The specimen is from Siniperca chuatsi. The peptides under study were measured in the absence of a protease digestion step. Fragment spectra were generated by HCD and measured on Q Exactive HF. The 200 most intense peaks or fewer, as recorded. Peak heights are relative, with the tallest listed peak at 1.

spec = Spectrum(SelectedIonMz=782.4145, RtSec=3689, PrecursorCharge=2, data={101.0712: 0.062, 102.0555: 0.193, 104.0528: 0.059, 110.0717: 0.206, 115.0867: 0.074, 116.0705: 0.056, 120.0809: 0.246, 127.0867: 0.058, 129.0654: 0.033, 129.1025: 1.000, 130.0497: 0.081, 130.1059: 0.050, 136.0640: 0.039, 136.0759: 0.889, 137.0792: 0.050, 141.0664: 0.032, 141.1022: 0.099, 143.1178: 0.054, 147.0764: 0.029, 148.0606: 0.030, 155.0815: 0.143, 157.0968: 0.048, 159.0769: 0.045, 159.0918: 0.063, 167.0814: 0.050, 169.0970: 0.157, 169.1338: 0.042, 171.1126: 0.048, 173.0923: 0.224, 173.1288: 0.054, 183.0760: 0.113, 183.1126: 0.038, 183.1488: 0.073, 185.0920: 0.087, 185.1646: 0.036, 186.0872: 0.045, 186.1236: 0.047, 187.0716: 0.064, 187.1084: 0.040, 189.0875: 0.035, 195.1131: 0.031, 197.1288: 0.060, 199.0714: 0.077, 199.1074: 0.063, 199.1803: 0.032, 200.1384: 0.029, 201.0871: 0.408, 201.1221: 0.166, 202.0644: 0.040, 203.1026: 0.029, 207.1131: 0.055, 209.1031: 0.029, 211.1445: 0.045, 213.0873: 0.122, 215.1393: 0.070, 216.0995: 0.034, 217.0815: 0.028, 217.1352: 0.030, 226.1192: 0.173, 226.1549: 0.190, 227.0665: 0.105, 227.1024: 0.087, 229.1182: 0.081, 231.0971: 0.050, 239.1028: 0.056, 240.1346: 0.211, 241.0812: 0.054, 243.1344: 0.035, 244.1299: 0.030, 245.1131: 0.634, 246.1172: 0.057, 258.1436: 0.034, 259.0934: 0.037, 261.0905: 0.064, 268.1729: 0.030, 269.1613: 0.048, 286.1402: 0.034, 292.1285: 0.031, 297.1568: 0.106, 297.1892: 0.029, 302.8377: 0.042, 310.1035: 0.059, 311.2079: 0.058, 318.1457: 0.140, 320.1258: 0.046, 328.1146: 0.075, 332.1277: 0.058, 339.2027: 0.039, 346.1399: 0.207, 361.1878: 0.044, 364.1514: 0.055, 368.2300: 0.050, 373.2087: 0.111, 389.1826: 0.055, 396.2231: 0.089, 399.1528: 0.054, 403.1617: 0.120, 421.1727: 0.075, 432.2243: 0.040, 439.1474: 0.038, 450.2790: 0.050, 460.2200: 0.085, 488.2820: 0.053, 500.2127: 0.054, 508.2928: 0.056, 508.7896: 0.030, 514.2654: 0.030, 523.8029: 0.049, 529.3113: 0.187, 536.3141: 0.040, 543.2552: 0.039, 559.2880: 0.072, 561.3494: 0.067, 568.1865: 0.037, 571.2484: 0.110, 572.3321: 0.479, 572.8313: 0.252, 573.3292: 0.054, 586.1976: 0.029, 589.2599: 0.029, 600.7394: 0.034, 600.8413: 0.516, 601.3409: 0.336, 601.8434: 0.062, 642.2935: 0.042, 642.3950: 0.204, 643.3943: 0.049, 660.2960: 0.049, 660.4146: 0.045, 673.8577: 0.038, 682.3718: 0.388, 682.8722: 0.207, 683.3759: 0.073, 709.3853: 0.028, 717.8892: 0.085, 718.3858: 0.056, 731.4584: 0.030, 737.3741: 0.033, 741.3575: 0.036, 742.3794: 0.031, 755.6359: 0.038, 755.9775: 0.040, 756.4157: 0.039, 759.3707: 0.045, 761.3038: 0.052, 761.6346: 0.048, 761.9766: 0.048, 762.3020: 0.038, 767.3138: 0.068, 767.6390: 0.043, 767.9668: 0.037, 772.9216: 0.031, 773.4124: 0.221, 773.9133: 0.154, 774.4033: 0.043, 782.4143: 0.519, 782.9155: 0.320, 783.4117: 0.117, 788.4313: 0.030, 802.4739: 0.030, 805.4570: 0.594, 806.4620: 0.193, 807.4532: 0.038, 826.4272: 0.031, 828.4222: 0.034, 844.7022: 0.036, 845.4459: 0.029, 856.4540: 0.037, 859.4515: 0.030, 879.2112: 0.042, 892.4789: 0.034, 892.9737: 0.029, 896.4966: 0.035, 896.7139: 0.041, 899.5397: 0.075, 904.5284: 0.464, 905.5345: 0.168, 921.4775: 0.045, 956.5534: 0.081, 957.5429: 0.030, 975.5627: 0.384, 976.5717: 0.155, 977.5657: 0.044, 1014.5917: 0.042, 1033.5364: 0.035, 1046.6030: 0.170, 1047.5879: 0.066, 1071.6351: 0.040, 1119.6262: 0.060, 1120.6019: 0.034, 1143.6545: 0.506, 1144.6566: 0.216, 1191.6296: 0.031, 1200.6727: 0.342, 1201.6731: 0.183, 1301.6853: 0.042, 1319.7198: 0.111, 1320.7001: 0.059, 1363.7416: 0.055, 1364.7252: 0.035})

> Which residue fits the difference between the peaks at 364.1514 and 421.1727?
Delta = 57.0213; match: glycine (G) (residue mass 57.0215).

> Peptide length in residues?
Residues: 14.

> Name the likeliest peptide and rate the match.
EAYGPAAVYLRKPE [0.99]

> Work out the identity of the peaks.
102.0555 (a(1)), 127.0867 (int(GP-CO)), 130.0497 (y(1)-H2O), 136.0759 (Imm-Y), 137.0792 (Imm-Y iso1), 141.1022 (int(PA-CO)), 143.1178 (int(AV-CO)), 148.0606 (y(1)), 155.0815 (int(GP)), 169.0970 (int(PA)), 171.1126 (int(AV)), 173.0923 (a(2)), 183.0760 (b(2)-H2O), 201.0871 (b(2)), 226.1192 (int(GPA)), 226.1549 (int(KP)), 227.1024 (y(2)-H2O), 240.1346 (int(PAA)), 245.1131 (y(2)), 246.1172 (y(2) iso1), 292.1285 (int(AYG)), 297.1568 (int(GPAA)), 318.1457 (int(YGP)), 339.2027 (int(PAAV)), 346.1399 (b(3)-H2O), 364.1514 (b(3)), 373.2087 (y(3)), 389.1826 (int(AYGP)), 403.1617 (b(4)-H2O), 421.1727 (b(4)), 488.2820 (y(8) 2+), 500.2127 (b(5)-H2O), 523.8029 (y(9) 2+), 529.3113 (y(4)), 561.3494 (int(YLRK)), 571.2484 (b(6)-H2O), 572.3321 (y(10) 2+), 572.8313 (y(10) 2+ iso1), 573.3292 (y(10) 2+ iso2), 589.2599 (b(6)), 600.8413 (y(11) 2+), 601.3409 (y(11) 2+ iso1), 601.8434 (y(11) 2+ iso2), 642.2935 (b(7)-H2O), 642.3950 (y(5)), 643.3943 (y(5) iso1), 660.2960 (b(7)), 673.8577 (y(12)-NH3 2+), 682.3718 (y(12) 2+), 682.8722 (y(12) 2+ iso1), 683.3759 (y(12) 2+ iso2), 709.3853 (y(13)-NH3 2+), 717.8892 (y(13) 2+), 718.3858 (y(13) 2+ iso1), 741.3575 (b(8)-H2O), 759.3707 (b(8)), 773.4124 (p-H2O 2+), 773.9133 (p-H2O 2+ iso1), 782.4143 (p 2+), 782.9155 (p 2+ iso1), 783.4117 (p 2+ iso2), 788.4313 (y(6)-NH3), 805.4570 (y(6)), 806.4620 (y(6) iso1), 904.5284 (y(7)), 905.5345 (y(7) iso1), 957.5429 (y(8)-H2O), 975.5627 (y(8)), 976.5717 (y(8) iso1), 1046.6030 (y(9)), 1143.6545 (y(10)), 1144.6566 (y(10) iso1), 1191.6296 (b(11)), 1200.6727 (y(11)), 1201.6731 (y(11) iso1), 1301.6853 (b(12)-H2O), 1319.7198 (b(12)), 1363.7416 (y(12))

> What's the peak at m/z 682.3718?
Identity of m/z 682.3718: y(12) 2+ - the last 12 residues (YGPAAVYLRKPE), charge 2+.

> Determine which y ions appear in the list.
y1, y2, y3, y4, y5, y6, y7, y8, y9, y10, y11, y12 and y13.

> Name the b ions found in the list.
b2, b3, b4, b6, b7, b8, b11 and b12.

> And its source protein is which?
Fast skeletal muscle myosin heavy chain isoform 2 (G0YU49), residues 8 to 21; it is shared, with other genes numbering 4.